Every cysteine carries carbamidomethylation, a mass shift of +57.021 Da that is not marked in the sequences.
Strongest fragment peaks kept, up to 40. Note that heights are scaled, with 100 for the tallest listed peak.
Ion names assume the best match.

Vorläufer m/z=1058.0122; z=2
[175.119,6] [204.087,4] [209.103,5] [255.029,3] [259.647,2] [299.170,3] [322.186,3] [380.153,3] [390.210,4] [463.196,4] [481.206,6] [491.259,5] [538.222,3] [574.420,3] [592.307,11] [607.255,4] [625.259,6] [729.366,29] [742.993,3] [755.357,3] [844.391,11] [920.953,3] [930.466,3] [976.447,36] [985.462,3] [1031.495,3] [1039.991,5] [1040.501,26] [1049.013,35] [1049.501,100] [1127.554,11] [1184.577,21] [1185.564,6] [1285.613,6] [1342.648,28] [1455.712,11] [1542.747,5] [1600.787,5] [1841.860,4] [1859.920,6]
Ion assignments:
y1 175.12
y3 390.21
y4 491.26
y5 592.31
y6 729.37
b8-18 755.36
y7 844.39
y19-18^2 920.95
y20-17^2 985.46
precursor-18^2 1049.01
precursor-17^2 1049.50
y10 1127.55
y11 1184.58
y12 1285.61
y13 1342.65
y14 1455.71
y15 1542.75
y19-17 1841.86
ID: QQGTTGSLGTGPSVDHTTNTR (prob. 99%)
Modifications: none | Formula: C84H139N29O35 | Precursor mass error: +5.2 ppm | Matched intensity: 67% | Bonds covered: 12 of 20 | Protein match: MAM and LDL-receptor class A domain-containing protein (NEMVEDRAFT_v1g239043, A7RL31) | Location: 1760-1780 | Taxon: Nematostella vectensis | Order not fixed by the main ion series: Q1-G6, P12-V14, N19-T20

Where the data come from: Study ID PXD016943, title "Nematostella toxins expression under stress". Source organism: Nematostella vectensis. The study asks how abiotic stress affects venom (toxin) production in the sea anemone Nematostella vectensis from populations along a latitudinal cline. For proteomics, female polyps from a Massachusetts and a North Carolina population were exposed to a combined stress (heat, salinity, UV) or kept at control conditions, and their proteomes were compared by label-free quantification, with control and stress samples run in pairs and technical triplicates. Sample conditions: material: whole polyps (3 females pooled); strain: North Carolina population; treatment: control (20 °C, normal conditions). The digesting enzyme was trypsin. The mass spectrometer used was Q Exactive, with HCD as the fragmentation method.